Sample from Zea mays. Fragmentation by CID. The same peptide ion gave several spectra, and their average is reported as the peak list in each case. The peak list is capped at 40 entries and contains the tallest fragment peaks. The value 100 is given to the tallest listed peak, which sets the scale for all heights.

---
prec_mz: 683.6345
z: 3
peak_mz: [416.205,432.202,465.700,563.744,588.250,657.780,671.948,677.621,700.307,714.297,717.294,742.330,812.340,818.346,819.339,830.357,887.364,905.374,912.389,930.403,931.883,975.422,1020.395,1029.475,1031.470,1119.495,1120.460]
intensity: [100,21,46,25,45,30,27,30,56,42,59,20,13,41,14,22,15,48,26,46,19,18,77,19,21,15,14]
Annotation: {"416.205": "y_4", "1020.395": "y_10", "717.294": "y_7", "700.307": "b_7", "905.374": "y_9", "465.700": "b_9++", "930.403": "b_9", "588.250": "y_6", "818.346": "y_8", "677.621": "prec-H2O+++", "657.780": "b_13-H2O++", "912.389": "b_9-H2O", "563.744": "b_11-H2O++", "432.202": "b_4", "1029.475": "b_10", "1119.495": "y_11", "887.364": "y_9-H2O", "819.339": "y_8 13C", "812.340": "b_8-NH3"}
Leading candidate: TSDKPGNETVDSTEGDPGDK (high)
Modifications: none
Formula: C81H129N23O39
Share of listed intensity explained: 80%
Bonds covered: 9 of 19